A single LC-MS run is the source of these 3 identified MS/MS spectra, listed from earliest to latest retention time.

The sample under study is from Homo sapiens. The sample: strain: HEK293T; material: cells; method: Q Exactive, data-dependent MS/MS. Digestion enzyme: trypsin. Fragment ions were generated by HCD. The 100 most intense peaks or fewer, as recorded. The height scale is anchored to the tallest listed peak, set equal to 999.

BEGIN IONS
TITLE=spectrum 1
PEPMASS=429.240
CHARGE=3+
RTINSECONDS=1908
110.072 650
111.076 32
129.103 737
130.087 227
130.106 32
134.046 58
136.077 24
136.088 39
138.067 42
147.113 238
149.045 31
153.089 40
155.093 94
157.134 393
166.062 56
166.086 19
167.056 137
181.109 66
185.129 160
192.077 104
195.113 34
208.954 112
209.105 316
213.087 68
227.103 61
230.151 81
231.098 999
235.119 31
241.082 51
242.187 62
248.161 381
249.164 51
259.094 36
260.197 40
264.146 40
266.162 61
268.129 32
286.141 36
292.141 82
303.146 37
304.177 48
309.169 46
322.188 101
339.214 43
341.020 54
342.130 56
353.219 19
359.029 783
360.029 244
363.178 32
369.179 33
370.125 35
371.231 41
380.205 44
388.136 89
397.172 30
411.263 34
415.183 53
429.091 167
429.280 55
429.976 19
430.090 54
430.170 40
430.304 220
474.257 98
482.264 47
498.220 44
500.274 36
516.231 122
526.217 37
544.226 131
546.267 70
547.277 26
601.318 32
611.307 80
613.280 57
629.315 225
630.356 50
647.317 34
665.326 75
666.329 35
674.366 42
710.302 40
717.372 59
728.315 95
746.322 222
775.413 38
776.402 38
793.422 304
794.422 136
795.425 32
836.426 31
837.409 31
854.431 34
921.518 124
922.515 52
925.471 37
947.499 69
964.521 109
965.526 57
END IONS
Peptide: (carb)-LAHKYRPETK
Certainty: 0.95
Close rivals: none close
Peak annotations:
H immonium: 110.072
H immonium iso1: 111.076
a1: 129.103
y1-NH3: 130.087
a1 iso1: 130.106
Y immonium: 136.077
y1: 147.113
y2-H2O: 230.151
y2: 248.161
y2 iso1: 249.164
y4: 474.257
YRPE internal: 546.267
y5: 630.356
y6-H2O: 775.413
y6-NH3: 776.402
y6: 793.422
y6 iso1: 794.422
y6 iso2: 795.425
y7: 921.518
y7 iso1: 922.515

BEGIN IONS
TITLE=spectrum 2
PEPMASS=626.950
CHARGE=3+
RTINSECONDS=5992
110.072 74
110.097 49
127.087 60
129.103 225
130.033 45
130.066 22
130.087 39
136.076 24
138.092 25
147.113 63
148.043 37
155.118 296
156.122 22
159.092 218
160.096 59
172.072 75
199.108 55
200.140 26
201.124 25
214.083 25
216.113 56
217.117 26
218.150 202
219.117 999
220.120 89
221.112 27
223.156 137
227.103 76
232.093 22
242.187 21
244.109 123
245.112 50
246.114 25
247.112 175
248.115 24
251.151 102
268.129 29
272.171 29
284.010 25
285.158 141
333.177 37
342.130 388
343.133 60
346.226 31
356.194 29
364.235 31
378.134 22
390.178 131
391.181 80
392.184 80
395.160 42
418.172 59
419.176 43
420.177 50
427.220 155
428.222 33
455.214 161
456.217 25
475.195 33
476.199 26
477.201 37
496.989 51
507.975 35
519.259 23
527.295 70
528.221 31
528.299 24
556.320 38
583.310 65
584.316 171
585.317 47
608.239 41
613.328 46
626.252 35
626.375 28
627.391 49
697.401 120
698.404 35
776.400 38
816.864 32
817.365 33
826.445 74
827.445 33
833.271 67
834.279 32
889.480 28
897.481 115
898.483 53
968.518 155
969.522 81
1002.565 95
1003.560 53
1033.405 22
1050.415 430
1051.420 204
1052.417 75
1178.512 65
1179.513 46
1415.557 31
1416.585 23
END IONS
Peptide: M(ox)VPEDIKPC(cam)C(cam)NWDAK
Certainty: 0.90
Close rivals: none close
Peak annotations:
y1-H2O: 129.103
y1-NH3: 130.087
y1: 147.113
W immonium: 159.092
W immonium iso1: 160.096
y2-H2O: 200.140
y2-NH3: 201.124
y2: 218.150
a2: 219.117
a2 iso1: 220.120
b2: 247.112
b2 iso1: 248.115
y3: 333.177
PED internal: 342.130
PED internal iso1: 343.133
PEDI internal: 455.214
PEDI internal iso1: 456.217
y4: 519.259
PEDIK internal: 583.310
y13(2+): 816.864
y13(2+) iso1: 817.365
PC(cam)C(cam)NWD internal: 833.271
PC(cam)C(cam)NWD internal iso1: 834.279
y8: 1050.415
y8 iso1: 1051.420
y8 iso2: 1052.417
y9: 1178.512
y9 iso1: 1179.513

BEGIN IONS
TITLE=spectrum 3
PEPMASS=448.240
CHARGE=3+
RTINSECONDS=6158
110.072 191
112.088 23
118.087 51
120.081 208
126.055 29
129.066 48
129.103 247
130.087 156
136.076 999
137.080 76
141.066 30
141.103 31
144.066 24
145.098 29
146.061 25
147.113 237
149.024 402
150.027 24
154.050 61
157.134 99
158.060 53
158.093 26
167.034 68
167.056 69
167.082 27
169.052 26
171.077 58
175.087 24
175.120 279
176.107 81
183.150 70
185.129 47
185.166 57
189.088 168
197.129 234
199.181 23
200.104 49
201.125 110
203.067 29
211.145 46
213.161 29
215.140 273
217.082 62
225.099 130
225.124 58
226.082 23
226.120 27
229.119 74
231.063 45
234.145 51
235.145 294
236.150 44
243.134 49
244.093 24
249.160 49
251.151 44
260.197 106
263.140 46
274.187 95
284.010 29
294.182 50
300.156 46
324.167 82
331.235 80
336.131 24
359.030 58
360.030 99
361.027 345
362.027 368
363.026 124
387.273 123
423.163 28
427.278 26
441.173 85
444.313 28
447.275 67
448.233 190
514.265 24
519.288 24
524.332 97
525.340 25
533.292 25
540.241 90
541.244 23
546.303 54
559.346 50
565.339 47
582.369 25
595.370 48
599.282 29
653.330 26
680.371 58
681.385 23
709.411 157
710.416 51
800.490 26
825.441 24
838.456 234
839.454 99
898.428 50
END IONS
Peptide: ELYVENAHLVR
Certainty: 0.90
Close rivals: none close
Peak annotations:
H immonium: 110.072
R-NH3 immonium: 112.088
Y immonium: 136.076
Y immonium iso1: 137.080
y1-NH3: 158.093
y1: 175.120
a2: 215.140
b2-H2O: 225.124
b2: 243.134
y2: 274.187
y3: 387.273
y4: 524.332
y4 iso1: 525.340
y5: 595.370
y6: 709.411
y6 iso1: 710.416
y7: 838.456
y7 iso1: 839.454